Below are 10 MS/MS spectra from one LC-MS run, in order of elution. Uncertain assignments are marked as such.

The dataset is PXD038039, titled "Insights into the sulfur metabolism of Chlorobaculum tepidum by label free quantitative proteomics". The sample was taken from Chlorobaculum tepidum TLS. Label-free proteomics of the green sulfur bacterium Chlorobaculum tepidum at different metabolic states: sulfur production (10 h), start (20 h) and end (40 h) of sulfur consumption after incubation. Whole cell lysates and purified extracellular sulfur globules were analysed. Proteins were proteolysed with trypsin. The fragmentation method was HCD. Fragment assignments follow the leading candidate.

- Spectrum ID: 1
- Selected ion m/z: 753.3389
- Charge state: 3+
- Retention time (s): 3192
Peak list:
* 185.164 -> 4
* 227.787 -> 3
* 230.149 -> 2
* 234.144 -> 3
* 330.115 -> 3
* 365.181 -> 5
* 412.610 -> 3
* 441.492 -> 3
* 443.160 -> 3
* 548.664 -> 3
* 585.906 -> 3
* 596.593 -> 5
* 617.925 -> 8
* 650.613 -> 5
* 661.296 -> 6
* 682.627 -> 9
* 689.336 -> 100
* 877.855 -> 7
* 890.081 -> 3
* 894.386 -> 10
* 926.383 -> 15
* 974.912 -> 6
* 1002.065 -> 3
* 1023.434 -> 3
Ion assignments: nothing assigned
Likeliest peptide: unidentified
Measured neutral mass: 2256.995 Da

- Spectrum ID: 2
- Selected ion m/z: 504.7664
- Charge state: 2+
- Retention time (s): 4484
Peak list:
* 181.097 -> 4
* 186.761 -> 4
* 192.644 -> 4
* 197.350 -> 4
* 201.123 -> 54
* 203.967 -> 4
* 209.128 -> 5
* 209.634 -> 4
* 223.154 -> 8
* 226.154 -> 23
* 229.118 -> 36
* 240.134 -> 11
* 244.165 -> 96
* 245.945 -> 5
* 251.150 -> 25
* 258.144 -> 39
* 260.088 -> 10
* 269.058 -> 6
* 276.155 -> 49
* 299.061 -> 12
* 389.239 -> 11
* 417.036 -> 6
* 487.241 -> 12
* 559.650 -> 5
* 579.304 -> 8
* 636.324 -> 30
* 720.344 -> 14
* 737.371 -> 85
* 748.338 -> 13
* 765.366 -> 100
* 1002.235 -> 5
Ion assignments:
mz,ion
244.165,y2 +PK
579.304,b5
636.324,b6 +G
765.366,b7 +E
226.154,y2-H2O
748.338,b7-NH3
737.371,a7
Likeliest peptide: RFGAFGEPK (moderate)
Measured neutral mass: 1007.518 Da

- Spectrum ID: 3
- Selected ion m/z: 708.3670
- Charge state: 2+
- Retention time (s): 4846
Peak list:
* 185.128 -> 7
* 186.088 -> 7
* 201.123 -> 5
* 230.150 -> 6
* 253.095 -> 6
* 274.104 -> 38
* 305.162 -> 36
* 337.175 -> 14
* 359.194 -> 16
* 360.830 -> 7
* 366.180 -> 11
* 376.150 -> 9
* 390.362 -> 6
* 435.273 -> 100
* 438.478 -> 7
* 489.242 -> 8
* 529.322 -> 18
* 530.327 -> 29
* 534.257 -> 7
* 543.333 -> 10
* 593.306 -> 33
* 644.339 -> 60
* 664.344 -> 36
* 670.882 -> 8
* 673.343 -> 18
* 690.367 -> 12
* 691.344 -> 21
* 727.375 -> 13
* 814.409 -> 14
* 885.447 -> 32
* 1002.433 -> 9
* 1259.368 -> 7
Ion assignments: nothing assigned
Likeliest peptide: no confident match
Measured neutral mass: 1414.719 Da

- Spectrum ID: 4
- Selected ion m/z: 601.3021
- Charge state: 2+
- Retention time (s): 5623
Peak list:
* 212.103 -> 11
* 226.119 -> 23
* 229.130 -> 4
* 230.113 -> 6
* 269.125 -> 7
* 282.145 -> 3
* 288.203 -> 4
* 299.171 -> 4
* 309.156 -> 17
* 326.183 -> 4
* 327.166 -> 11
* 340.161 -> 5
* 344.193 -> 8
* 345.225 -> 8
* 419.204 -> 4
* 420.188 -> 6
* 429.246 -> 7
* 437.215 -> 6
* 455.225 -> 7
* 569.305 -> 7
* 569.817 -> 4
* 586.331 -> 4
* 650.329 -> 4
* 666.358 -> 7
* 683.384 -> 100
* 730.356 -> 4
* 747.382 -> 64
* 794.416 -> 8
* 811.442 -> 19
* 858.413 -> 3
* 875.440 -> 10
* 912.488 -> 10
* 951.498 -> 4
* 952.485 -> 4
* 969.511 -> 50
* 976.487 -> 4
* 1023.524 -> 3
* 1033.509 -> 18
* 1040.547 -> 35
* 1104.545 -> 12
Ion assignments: nothing assigned
Likeliest peptide: VERTYGSFSR (low)
Measured neutral mass: 1200.590 Da

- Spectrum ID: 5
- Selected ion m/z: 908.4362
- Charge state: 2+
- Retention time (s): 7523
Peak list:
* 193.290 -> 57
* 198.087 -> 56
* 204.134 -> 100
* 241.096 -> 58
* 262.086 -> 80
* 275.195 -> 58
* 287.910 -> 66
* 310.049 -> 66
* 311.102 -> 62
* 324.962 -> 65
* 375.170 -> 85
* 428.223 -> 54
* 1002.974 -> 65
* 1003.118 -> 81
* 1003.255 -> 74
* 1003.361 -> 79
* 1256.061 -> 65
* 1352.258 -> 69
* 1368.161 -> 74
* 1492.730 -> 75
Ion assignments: nothing assigned
Likeliest peptide: unidentified
Measured neutral mass: 1814.858 Da

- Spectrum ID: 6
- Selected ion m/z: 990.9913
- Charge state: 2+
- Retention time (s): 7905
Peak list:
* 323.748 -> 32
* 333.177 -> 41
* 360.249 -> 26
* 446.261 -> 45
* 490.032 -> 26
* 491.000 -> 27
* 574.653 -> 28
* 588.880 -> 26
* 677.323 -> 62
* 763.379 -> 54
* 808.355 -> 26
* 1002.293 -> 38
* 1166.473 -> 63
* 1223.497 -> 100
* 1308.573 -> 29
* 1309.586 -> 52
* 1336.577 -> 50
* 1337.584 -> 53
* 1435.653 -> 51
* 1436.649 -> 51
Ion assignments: nothing assigned
Likeliest peptide: no confident match
Measured neutral mass: 1979.968 Da

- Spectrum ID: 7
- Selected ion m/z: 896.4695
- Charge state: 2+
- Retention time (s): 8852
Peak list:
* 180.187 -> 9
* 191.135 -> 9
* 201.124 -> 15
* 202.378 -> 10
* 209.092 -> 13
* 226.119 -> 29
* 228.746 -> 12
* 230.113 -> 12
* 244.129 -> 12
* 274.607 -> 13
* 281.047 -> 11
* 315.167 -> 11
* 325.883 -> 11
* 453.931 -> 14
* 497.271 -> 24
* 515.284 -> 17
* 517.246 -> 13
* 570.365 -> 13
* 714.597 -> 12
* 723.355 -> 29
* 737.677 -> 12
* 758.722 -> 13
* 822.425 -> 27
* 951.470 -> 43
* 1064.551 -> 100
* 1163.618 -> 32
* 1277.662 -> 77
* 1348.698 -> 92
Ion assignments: nothing assigned
Likeliest peptide: unidentified
Measured neutral mass: 1790.924 Da

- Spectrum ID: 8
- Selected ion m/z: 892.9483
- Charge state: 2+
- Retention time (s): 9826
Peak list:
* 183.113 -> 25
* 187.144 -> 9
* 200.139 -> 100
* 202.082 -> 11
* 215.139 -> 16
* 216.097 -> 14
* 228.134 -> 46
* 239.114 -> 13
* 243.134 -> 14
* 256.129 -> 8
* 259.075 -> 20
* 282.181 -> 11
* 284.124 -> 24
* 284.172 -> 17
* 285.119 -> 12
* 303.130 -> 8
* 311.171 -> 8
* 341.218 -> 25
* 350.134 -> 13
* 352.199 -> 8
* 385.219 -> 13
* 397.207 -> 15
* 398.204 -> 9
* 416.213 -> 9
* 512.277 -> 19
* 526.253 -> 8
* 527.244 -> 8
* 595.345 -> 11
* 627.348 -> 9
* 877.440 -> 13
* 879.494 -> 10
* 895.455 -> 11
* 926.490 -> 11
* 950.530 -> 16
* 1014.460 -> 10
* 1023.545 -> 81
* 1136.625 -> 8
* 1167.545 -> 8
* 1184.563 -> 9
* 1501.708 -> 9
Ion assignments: nothing assigned
Likeliest peptide: unidentified
Measured neutral mass: 1783.882 Da
Some peaks fit a peptide that may have been co-isolated: NLLSNTIEITSQNHGFAVEM[Oxidation]ESLPGELELTHK/4 at m/z 892.70, with b2 228.134, y2 284.172, b3 341.218, y3 385.219, y5 627.348, y8 926.490, y9 1023.545, y10 1136.625

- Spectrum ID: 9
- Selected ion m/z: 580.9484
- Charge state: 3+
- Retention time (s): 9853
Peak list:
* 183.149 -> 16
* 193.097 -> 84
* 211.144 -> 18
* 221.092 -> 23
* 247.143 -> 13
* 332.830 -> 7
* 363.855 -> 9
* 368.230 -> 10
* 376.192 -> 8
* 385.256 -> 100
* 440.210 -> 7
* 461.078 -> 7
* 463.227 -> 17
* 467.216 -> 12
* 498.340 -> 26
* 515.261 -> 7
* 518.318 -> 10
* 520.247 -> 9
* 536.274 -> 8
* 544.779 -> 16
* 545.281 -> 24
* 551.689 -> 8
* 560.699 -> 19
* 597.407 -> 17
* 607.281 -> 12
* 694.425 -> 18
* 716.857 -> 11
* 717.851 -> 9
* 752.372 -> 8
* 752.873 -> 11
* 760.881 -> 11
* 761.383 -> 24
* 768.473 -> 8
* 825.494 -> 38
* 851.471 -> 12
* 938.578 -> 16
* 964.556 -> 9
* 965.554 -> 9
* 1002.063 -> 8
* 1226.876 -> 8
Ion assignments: nothing assigned
Likeliest peptide: not identified
Measured neutral mass: 1739.823 Da

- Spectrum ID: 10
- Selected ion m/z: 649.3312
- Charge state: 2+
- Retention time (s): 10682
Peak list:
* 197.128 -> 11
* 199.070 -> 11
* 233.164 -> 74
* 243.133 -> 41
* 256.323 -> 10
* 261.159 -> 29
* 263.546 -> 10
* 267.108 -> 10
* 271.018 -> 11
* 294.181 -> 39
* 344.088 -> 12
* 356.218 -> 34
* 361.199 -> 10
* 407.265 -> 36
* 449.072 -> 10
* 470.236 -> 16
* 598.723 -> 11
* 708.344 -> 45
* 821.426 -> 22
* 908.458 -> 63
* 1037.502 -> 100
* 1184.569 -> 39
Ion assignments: nothing assigned
Likeliest peptide: unidentified
Measured neutral mass: 1296.648 Da